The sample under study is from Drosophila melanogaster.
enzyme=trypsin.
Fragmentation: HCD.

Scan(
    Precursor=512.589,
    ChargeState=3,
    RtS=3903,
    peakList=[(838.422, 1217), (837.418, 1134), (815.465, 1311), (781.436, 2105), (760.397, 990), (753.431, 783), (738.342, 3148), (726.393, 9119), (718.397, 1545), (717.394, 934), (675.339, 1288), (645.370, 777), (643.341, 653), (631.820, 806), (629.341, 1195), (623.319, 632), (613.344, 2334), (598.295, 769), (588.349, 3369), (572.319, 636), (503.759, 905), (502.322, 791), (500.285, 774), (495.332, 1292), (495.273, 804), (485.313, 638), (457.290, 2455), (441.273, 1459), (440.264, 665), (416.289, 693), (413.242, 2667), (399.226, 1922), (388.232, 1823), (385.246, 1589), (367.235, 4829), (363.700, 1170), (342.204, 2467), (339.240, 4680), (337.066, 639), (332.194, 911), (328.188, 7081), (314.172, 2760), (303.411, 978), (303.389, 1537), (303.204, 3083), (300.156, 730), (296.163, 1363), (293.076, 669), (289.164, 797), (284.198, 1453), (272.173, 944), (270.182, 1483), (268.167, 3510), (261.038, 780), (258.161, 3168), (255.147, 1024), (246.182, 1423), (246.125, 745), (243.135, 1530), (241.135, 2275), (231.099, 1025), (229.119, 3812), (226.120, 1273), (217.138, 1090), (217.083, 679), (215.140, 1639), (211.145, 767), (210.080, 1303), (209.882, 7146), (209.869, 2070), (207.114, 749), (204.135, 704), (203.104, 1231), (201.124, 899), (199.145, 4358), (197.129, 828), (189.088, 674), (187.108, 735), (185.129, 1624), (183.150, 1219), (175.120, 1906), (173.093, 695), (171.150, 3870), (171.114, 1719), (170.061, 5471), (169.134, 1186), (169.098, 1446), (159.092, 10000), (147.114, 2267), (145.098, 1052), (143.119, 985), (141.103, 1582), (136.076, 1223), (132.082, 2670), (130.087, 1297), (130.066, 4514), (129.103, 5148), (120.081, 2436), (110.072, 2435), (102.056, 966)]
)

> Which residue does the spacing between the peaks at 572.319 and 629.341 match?
The difference is 57.022, which corresponds to glycine (G), residue mass 57.021.

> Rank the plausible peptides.
WSFM(ox)NKPGDGRPK (very strong, 99%)

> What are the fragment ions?
120.081 = F immonium; 129.103 = y1-H2O; 130.087 = y1-NH3; 147.114 = y1; 159.092 = W immonium; 246.125 = a2; 363.700 = y7++; 440.264 = y4-NH3; 457.290 = y4; 572.319 = y5; 629.341 = y6; 631.820 = y11++; 643.341 = y12-CH4SO++; 675.339 = y12++; 726.393 = y7